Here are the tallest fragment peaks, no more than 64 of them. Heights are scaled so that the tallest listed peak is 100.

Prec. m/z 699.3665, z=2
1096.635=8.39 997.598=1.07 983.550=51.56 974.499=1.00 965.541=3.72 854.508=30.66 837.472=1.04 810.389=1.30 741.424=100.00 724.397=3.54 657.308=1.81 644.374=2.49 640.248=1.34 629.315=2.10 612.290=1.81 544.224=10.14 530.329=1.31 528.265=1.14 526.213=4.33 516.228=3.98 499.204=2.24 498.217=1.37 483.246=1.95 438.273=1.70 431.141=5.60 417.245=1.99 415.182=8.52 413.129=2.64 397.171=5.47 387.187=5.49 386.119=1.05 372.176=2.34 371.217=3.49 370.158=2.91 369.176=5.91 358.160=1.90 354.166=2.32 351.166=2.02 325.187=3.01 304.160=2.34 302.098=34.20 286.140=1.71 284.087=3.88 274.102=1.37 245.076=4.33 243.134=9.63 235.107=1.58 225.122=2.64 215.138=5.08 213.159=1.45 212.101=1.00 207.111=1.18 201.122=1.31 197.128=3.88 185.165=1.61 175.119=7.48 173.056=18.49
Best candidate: GDEIEIPNLIER - high, 99%
Chemical formula: C60H100N16O22 | Monoisotopic mass: 1396.7198 Da | Precursor mass error: -1.0 ppm | Explained intensity: 88% | Bonds covered: 10 of 11 | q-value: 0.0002 | Protein: Aconitate hydratase A (aco, O67656) | Location: 597-608 | Protein's organism: Aquifex aeolicus | Cleavage: one end was not made by the enzyme | Order not shown by the fragments: G1-D2
Explained peaks: 173.056 is b2 | 175.119 is y1 | 212.101 is PN internal | 215.138 is EI-CO internal | 225.122 is EI-H2O internal | 243.134 is EI internal | 245.076 is DE internal | 274.102 is a3 | 284.087 is b3-H2O | 302.098 is b3 | 304.160 is y2 | 325.187 is IPN internal | 354.166 is EIE-H2O internal | 358.160 is DEI internal | 371.217 is y6++ | 372.176 is EIE internal | 387.187 is a4 | 397.171 is b4-H2O | 415.182 is b4 | 417.245 is y3 | 438.273 is IPNL internal | 516.228 is a5 | 526.213 is b5-H2O | 530.329 is y4 | 544.224 is b5 | 629.315 is a6 | 644.374 is y5 | 657.308 is b6 | 724.397 is y6-NH3 | 741.424 is y6 | 854.508 is y7 | 965.541 is y8-H2O | 983.550 is y8 | 1096.635 is y9

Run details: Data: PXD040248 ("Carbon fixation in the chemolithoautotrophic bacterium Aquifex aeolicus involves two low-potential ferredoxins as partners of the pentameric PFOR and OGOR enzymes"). The sample was sourced from Aquifex aeolicus. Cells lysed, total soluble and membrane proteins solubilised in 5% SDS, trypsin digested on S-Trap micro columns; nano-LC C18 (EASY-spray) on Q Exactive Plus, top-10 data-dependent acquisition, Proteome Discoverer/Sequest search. Sample details: strain: VF5; material: cells; medium: SME mineral medium with thiosulfate under H2/CO2; time: late exponential phase; extract: total protein extract (5% SDS), S-Trap digestion. Digestion: trypsin. Which fragmentation method? HCD.